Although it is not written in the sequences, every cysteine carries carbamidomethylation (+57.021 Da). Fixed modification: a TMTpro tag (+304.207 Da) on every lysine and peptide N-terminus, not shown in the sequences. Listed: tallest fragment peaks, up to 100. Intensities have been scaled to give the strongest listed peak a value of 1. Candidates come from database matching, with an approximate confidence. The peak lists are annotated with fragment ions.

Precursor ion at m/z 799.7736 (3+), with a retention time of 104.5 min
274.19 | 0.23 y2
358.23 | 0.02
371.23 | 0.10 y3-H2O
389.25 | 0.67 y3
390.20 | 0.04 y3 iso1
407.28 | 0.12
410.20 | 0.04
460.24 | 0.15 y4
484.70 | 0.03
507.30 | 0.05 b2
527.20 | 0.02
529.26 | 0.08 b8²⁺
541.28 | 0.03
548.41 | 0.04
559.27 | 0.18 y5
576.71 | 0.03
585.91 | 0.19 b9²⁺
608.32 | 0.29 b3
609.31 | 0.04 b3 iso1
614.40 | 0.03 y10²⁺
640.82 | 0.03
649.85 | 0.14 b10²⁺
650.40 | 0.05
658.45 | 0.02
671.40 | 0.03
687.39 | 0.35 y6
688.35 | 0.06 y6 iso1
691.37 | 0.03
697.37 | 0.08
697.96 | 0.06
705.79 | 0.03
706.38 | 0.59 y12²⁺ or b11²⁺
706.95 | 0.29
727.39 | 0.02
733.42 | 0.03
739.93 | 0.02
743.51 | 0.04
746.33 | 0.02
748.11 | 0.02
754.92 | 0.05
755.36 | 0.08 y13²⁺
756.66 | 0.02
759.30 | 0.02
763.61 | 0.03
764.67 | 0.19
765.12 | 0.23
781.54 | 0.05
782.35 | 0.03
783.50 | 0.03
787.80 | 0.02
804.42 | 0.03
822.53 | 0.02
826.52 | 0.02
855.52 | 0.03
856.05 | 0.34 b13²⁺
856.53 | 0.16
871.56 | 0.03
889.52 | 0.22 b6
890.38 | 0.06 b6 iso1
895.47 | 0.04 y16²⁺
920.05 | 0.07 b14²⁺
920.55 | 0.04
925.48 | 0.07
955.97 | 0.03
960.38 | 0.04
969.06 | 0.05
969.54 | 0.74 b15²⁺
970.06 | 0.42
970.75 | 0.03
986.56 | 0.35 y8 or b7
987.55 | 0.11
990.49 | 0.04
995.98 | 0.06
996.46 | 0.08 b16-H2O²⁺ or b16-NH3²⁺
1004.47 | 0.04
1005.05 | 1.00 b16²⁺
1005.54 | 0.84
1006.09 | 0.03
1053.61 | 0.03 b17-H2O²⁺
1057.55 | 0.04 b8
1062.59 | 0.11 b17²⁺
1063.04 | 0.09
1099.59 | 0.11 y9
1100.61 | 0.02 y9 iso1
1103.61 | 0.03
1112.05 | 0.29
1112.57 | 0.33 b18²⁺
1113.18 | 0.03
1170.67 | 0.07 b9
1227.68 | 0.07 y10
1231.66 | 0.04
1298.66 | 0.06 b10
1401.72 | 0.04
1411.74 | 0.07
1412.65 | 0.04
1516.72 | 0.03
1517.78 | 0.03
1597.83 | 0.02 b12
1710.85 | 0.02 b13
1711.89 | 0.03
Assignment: SDTPPSPALQLWLQVADVR
Conf.: very strong
Runners-up: n/a
Mods: only the fixed ones
Molecular formula: C102[13C]7H174N26[15N]2O32
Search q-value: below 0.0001
Protein: Lactoylglutathione lyase-related lyase (KY5_0936, A0A291Q3A7)
Residues: 58-76
Protein's organism: Streptomyces formicae
Order taken from the database: S1-D2, P4-S6, P7-A8, L11-W12

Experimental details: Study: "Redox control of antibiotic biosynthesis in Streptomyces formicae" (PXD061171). Species of origin: Streptomyces formicae. Proteins were proteolysed with trypsin. Fragmentation: CID; instrument: Orbitrap Eclipse. Fragment tolerance: 0.5 m/z.